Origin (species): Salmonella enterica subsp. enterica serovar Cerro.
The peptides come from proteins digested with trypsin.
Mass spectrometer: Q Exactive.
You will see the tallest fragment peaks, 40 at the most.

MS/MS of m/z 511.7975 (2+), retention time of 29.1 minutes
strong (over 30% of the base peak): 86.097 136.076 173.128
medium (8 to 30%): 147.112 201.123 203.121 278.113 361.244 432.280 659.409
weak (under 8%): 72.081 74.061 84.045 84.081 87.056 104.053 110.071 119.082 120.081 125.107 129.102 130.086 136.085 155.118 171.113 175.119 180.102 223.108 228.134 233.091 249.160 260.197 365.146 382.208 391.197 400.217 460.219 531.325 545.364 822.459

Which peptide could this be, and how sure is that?
LSYNIATLK, probability 0.99

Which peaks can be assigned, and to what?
{"L/I immonium": 86.097, "Y immonium": 136.076, "a2": 173.128, "b2": 201.123, "y4": 432.280, "y1": 147.112, "y6": 659.409, "y3": 361.244, "internal-YN": 278.113, "y1-H2O": 129.102, "y5": 545.364, "T immonium": 74.061, "y2": 260.197, "K-NH3 immonium": 84.081, "y1-NH3": 130.086, "internal-NI": 228.134, "internal-YNI": 391.197, "b4-H2O": 460.219, "internal-SYN": 365.146, "internal-NIAT": 400.217, "N immonium": 87.056}

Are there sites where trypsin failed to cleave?
None were missed.

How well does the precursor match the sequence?
The error is -0.3 ppm, given a calculated m/z of 511.7977.

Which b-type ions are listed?
b2.